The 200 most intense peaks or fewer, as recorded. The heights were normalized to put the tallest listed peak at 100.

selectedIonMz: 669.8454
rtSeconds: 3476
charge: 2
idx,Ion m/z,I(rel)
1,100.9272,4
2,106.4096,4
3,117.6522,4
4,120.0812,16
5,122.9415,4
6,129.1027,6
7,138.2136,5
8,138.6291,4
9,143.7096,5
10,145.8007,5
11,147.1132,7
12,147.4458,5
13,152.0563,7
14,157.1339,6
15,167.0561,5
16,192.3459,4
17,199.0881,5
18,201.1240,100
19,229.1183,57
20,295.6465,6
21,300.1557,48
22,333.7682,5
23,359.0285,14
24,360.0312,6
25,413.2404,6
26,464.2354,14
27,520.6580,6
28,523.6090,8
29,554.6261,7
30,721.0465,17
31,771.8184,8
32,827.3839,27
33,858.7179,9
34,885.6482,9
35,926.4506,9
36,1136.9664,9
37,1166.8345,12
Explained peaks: immonium F = 120.08 | y1-H2O = 129.10 | y1 = 147.11 | a2 = 201.12 | b2 = 229.12 | b3 = 300.16 | b4 = 413.24 | y4 = 464.24 | y7 = 827.38 | y8 = 926.45
Best match: DIALVSFESTEK
Match confidence: very high, 99%
PTMs: none
Formula: C59H95N13O22
Calculated mass: 1337.6715 Da
Precursor error: +3.6 ppm
Intensity explained: 61%
Bond coverage: 6 of 11
From protein: Peptidase Do (HMPREF9195_00535, A0AA87NSB3)
Measured neutral mass: 1337.676 Da
Order taken from the database: D1-I2, S6-E8, S9-E11

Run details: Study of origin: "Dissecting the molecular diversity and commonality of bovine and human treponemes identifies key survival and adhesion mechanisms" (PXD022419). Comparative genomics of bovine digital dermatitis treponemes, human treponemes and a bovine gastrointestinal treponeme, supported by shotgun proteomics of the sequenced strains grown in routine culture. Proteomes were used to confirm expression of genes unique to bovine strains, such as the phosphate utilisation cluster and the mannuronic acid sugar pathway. Sample conditions: material: cell pellet. The protease here was trypsin. Spectra from Q Exactive.